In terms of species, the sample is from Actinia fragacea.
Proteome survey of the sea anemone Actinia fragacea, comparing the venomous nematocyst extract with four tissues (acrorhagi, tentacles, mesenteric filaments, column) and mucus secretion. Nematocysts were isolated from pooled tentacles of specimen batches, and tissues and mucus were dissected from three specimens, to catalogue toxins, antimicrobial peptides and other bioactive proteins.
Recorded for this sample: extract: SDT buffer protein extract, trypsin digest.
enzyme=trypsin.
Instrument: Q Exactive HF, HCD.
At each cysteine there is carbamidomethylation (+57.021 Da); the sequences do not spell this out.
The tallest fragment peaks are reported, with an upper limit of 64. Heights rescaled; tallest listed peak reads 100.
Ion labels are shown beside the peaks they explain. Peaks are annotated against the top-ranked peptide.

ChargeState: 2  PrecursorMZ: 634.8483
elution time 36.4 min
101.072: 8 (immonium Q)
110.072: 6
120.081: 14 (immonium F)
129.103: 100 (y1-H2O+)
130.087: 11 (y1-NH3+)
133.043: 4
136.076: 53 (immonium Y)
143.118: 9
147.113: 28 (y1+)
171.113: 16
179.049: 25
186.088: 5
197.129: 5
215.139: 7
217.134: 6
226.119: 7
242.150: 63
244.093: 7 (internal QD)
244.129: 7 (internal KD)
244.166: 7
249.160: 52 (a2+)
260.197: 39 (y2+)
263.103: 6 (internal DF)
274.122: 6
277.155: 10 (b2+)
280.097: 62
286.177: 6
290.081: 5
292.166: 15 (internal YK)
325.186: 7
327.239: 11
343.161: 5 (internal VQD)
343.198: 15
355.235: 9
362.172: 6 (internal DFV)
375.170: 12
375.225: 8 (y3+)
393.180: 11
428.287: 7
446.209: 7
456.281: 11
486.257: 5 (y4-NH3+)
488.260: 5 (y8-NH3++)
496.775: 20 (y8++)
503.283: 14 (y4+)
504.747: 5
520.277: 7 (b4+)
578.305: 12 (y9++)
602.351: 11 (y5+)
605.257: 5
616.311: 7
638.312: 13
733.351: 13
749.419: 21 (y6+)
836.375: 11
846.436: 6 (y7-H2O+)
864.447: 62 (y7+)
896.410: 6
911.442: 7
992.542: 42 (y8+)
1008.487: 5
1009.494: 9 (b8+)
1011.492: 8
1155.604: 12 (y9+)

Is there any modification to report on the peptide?
No, there is none to report.

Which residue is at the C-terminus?
K, lysine.

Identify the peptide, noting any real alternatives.
IYKDFVQDLK
Estimated confidence: confident